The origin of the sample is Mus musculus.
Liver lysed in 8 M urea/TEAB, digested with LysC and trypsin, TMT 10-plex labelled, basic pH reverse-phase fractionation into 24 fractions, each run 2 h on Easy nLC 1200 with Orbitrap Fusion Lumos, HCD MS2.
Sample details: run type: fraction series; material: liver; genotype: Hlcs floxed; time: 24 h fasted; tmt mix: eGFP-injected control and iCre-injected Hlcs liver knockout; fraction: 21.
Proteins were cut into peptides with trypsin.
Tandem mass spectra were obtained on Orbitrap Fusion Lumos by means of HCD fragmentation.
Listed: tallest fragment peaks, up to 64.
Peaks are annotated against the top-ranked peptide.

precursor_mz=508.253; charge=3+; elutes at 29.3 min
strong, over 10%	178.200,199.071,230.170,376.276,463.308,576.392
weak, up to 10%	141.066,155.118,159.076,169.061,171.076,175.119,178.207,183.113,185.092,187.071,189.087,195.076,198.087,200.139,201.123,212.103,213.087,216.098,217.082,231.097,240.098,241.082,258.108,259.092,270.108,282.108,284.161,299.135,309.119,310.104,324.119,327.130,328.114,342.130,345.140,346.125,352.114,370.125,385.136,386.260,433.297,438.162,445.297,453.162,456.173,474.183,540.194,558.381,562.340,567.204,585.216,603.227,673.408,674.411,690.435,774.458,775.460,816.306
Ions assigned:
376.276  y1+
463.308  y2+
576.392  y3+
690.435  y4+
187.071  b2+
258.108  b3+
345.140  b4+
474.183  b5+
603.227  b6+
445.297  y2-H2O+
558.381  y3-H2O+
673.408  y4-NH3+
774.458  y5-NH3+
169.061  b2-H2O+
240.098  b3-H2O+
327.130  b4-H2O+
456.173  b5-H2O+
585.216  b6-H2O+
159.076  a2+
183.113  internal LS-H2O
189.087  internal SE-CO
198.087  internal TN-H2O
199.071  internal SE-H2O
201.123  internal LS
213.087  internal ET-H2O
216.098  internal TN
217.082  internal SE
231.097  internal ET
241.082  internal EE-H2O
259.092  internal EE
328.114  internal SEE-H2O
346.125  internal SEE
230.170  intact tag
Top candidate: EGASEEETNLSK[TMT6plex]
P(correct): 99%
PTMs: a TMT 6/10/11-plex tag on K12; Chemical formula: C59[13C]4H104N15[15N]O27; Calculated mass: 1521.7361 Da; Share of listed intensity explained: 74%; Cleavages seen: 9 of 11; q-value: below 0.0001